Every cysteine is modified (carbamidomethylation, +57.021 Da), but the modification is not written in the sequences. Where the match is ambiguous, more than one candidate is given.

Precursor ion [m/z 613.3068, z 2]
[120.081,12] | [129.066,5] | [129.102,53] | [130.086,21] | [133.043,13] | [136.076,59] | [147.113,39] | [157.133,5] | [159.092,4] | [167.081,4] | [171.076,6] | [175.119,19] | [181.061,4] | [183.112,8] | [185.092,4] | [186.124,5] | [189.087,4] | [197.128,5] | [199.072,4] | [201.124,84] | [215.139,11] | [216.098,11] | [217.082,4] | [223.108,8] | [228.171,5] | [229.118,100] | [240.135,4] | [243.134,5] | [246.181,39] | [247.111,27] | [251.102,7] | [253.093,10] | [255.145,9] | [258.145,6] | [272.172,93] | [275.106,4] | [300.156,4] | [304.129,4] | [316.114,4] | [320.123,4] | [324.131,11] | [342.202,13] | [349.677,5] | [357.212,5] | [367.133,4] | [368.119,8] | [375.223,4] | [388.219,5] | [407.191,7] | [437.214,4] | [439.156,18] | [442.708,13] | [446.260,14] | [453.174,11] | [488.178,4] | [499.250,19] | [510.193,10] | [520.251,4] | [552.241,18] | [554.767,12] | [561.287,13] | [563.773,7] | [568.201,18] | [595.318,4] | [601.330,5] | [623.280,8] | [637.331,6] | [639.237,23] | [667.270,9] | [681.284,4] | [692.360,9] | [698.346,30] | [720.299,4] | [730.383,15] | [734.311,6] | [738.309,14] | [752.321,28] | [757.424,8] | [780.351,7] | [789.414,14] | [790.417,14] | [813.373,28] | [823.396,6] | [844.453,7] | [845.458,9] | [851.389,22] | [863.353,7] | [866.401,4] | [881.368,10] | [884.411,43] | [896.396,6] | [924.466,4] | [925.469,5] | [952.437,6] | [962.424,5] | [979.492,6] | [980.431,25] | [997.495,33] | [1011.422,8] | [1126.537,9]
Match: VELADHDAEVK - 99%
Species: Homo sapiens
Observed mass: 1224.599 Da
Residues the ladder does not order: none
Peak assignments: 129.102 = y1-H2O | 130.086 = y1-NH3 | 147.113 = y1 | 201.124 = a2 | 215.139 = internal EL-CO | 228.171 = y2-H2O | 229.118 = b2 | 243.134 = internal EL | 246.181 = y2 | 253.093 = internal DH | 300.156 = internal LAD | 316.114 = internal DAE | 324.131 = internal ADH | 342.202 = b3 | 349.677 = y6²⁺ | 357.212 = y3-H2O | 368.119 = internal DHD | 375.223 = y3 | 407.191 = y7²⁺ | 437.214 = internal LADH | 439.156 = internal ADHD | 442.708 = y8²⁺ | 446.260 = y4 | 453.174 = internal HDAE | 499.250 = y9²⁺ | 554.767 = y10-H2O²⁺ | 561.287 = y5 | 563.773 = y10²⁺ | 698.346 = y6 | 780.351 = b7 | 813.373 = y7 | 823.396 = a8 | 851.389 = b8 | 866.401 = y8-H2O | 884.411 = y8 | 952.437 = a9 | 962.424 = b9-H2O | 979.492 = y9-H2O | 980.431 = b9 | 997.495 = y9 | 1126.537 = y10

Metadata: Sample source (organism): Homo sapiens. Acquired with HCD fragmentation.